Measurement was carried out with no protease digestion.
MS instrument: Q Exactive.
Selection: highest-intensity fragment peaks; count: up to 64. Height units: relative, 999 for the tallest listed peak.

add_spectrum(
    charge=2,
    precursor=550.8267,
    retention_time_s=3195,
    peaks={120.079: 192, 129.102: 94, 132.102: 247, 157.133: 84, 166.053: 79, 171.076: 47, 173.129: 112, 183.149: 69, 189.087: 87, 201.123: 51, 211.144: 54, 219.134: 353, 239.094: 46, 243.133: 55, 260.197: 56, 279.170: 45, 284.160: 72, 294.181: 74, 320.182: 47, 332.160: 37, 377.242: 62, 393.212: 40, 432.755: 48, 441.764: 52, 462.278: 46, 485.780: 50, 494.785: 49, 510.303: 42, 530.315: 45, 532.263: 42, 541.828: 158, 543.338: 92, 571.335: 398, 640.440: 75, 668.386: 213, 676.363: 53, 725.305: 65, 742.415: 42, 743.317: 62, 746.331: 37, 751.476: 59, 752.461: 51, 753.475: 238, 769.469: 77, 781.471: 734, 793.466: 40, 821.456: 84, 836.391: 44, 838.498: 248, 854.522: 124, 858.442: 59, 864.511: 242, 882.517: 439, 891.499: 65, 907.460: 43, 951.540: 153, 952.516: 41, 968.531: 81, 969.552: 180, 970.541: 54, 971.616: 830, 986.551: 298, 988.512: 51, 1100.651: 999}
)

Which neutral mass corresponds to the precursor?
M = (m/z − 1.00728) × 2 = 1099.639 Da.

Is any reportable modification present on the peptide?
None to report.

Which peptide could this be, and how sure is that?
1. APRFVPLTSI - 99%

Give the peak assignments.
y(1) (132.102), y(2) (219.134), y(3) (320.182), y(5) (530.315), b(5) (571.335), b(6) (668.386), b(7) (781.471), b(8) (882.517), b(8)++ (441.764), b(9) (969.552), y(2)-H2O (201.123), b(8)-H2O (864.511), b(8)-H2O++ (432.755), b(9)-H2O (951.540), b(9)-NH3 (952.516), a(5) (543.338), a(7) (753.475), a(8) (854.522), p (1100.651), internal TS-H2O (171.076), internal PL-CO (183.149), internal TS (189.087), internal PL (211.144), immonium F (120.079)

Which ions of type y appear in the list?
y1, y2, y3 and y5.